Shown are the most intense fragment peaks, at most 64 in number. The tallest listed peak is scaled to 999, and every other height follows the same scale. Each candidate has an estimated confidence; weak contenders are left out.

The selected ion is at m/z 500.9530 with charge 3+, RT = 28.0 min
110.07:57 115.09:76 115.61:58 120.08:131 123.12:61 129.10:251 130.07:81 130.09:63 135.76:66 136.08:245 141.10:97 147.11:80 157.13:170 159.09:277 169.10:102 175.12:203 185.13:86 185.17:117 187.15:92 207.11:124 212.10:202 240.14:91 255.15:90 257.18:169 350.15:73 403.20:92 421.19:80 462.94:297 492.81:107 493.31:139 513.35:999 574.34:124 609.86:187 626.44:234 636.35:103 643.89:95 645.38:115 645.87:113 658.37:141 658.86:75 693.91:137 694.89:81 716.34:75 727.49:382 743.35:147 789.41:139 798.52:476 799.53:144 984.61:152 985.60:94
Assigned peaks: 136.08: immonium Y, 141.10: PA-CO internal, 159.09: immonium W, 169.10: PA internal, 175.12: y1, 212.10: b3, 240.14: PAA internal, 257.18: y4^2+, 350.15: YW internal, 403.20: PAAY internal, 421.19: AYW internal, 462.94: y12^3+, 492.81: y8^2+, 513.35: y4, 574.34: y9^2+, 609.86: y10^2+, 626.44: y5, 645.38: y11^2+, 693.91: y12^2+, 727.49: y6, 798.52: y7, 984.61: y8
Likeliest peptide: GGPAAYWATLPLKR
Est. probability: 0.99
Modifications: none
Error: +8.2 ppm
Matched intensity: 62%
Bonds covered: 10 of 13
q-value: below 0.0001
Taxon: Acididesulfobacillus acetoxydans
Observed mass: 1499.837 Da
Residues whose order the peaks leave open: P11-K13

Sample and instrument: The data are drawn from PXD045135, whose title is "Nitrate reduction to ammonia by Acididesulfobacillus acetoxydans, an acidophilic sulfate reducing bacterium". Organism: Acididesulfobacillus acetoxydans. Conditions of this sample: strain: DSM 29876; material: cells; medium: anoxic basal medium with glycerol and yeast extract; time: mid-exponential phase; treatment: nitrate as electron acceptor (20 mM nitrate). Cleavage enzyme: trypsin. Fragment spectra were generated by HCD and measured on Orbitrap Exploris 480.